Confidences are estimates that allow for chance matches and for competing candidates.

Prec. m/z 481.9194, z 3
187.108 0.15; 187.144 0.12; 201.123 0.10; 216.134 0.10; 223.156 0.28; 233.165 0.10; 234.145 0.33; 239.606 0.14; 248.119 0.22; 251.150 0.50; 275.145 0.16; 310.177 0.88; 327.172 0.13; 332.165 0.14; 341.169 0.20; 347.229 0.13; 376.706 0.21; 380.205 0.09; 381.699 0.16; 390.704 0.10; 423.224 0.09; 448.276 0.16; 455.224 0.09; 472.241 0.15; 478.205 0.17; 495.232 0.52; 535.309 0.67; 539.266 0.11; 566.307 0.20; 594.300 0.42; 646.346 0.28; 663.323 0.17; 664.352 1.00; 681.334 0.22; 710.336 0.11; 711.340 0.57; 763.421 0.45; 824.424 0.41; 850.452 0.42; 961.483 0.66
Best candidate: KNHDVSVESTLSK (0.99)
PTMs: none | Chemical formula: C60H102N18O23 | Mass error: -0.1 ppm | Matched intensity: 60% | Backbone bonds with an ion: 9 of 12 | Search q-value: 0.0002 | Protein's organism: Saccharomyces cerevisiae | Measured neutral mass: 1442.736 Da
Peak labels:
m/z 234.145: y2
m/z 347.229: y3
m/z 448.276: y4
m/z 535.309: y5
m/z 664.352: y6
m/z 763.421: y7
m/z 850.452: y8
m/z 380.205: b3
m/z 495.232: b4
m/z 248.119: b4++
m/z 594.300: b5
m/z 681.334: b6
m/z 341.169: b6++
m/z 390.704: b7++
m/z 455.224: b8++
m/z 216.134: y2-H2O
m/z 646.346: y6-H2O
m/z 478.205: b4-NH3
m/z 239.606: b4-NH3++
m/z 663.323: b6-H2O
m/z 332.165: b6-H2O++
m/z 381.699: b7-H2O++
m/z 566.307: a5
m/z 187.108: internal-VS
m/z 201.123: internal-LS

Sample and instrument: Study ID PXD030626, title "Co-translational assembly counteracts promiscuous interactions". Species of origin: Saccharomyces cerevisiae. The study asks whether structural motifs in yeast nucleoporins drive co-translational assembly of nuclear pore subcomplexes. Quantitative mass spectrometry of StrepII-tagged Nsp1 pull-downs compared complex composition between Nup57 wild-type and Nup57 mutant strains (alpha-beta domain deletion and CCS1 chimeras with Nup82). Conditions of this sample: material: affinity pull-down eluate. Digested with trypsin. Instrument used: Orbitrap Fusion Lumos. Fragment peaks have been charge-reduced to 1+ wherever their charge could be determined.